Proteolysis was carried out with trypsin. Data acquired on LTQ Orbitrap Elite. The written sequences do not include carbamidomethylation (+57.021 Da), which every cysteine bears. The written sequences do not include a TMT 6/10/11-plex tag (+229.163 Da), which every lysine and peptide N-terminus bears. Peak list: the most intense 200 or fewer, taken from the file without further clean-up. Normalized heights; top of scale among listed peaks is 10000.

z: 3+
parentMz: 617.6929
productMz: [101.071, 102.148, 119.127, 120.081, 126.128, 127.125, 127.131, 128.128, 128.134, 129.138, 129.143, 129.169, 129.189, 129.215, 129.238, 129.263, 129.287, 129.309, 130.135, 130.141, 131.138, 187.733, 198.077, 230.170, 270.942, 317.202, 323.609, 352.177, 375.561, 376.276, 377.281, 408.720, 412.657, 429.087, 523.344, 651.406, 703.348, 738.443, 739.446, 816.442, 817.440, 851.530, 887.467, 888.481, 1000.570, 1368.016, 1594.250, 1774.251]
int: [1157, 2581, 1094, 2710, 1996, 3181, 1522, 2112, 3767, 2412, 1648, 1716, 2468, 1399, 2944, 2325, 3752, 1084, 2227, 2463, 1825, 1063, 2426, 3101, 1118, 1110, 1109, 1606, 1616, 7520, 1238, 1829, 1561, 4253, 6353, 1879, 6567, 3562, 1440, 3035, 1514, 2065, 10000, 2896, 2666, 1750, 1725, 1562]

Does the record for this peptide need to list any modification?
The answer is no.

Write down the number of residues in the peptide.
12 residues long.

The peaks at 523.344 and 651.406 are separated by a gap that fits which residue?
The two peaks differ by 128.062; this matches glutamine (Q), residue mass 128.059.

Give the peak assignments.
  101.071 imm Q
  120.081 imm F
  126.128 tag reporter
  127.125 tag reporter
  127.131 tag reporter
  128.128 tag reporter
  128.134 tag reporter
  129.138 tag reporter
  129.143 tag reporter
  130.135 tag reporter
  130.141 tag reporter
  131.138 tag reporter
  230.170 intact tag
  376.276 y1
  377.281 y1 isotope
  523.344 y2
  651.406 y3
  703.348 b4
  738.443 y4
  739.446 y4 isotope
  816.442 b5
  817.440 b5 isotope
  851.530 y5
  887.467 b6
  1000.570 b7

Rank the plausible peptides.
1. EDQTLALLSQFK	99%

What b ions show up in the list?
b4, b5, b6 and b7.

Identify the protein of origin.
Spliceosome-associated protein CWC27 homolog (Cwc27, Q5XIB2), residues 379 to 390.

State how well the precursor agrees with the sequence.
From the calculated m/z, 617.6924, an error of +0.7 ppm follows.